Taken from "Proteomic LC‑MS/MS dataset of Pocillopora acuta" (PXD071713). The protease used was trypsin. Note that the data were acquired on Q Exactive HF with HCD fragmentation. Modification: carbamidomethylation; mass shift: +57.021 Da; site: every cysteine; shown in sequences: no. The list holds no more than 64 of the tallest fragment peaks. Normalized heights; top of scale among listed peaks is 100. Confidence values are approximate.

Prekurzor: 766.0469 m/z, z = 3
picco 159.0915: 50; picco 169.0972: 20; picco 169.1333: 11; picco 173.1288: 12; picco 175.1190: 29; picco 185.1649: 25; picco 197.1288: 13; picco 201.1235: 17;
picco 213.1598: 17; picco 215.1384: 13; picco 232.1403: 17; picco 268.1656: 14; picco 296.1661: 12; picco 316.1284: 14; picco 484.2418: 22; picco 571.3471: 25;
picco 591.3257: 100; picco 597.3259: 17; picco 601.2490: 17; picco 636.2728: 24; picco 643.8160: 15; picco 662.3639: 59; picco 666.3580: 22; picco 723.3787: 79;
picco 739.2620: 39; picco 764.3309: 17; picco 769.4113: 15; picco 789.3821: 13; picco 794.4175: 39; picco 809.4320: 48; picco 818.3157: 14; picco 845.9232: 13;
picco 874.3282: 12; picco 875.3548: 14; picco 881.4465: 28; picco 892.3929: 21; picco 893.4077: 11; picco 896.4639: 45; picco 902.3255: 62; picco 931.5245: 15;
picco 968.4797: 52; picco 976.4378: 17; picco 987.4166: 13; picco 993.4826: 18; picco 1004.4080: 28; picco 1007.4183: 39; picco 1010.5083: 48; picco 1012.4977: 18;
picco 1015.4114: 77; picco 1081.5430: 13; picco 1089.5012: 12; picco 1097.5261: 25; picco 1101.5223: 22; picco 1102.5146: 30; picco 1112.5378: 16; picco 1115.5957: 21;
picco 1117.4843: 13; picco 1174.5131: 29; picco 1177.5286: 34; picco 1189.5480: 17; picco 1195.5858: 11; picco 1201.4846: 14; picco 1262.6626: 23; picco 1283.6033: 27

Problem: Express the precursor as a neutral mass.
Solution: 2295.119 Da; that is (m/z − 1.00728) times 3.

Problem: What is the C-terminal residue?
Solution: R, arginine.

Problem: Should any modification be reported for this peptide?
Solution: No.

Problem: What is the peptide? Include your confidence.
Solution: IPDSAITASSSANANSFAPYVGR (0.99)

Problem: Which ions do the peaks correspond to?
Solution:
y5+ 591.3257
y6+ 662.3639
y9+ 1010.5083
y7+ 809.4320
y8+ 896.4639
y1+ 175.1190
b5+ 484.2418
b11-H2O+ 1012.4977
y9-NH3+ 993.4826
y2+ 232.1403
b6+ 597.3259
b8+ 769.4113
y10+ 1081.5430
y5++ 296.1661
y11+ 1195.5858

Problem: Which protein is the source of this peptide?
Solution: F5/8 type C domain-containing protein (PMEA_00001636, A0AAU9WC88, Pocillopora meandrina), residues 847 to 869 (other genes whose proteins hold it: 1).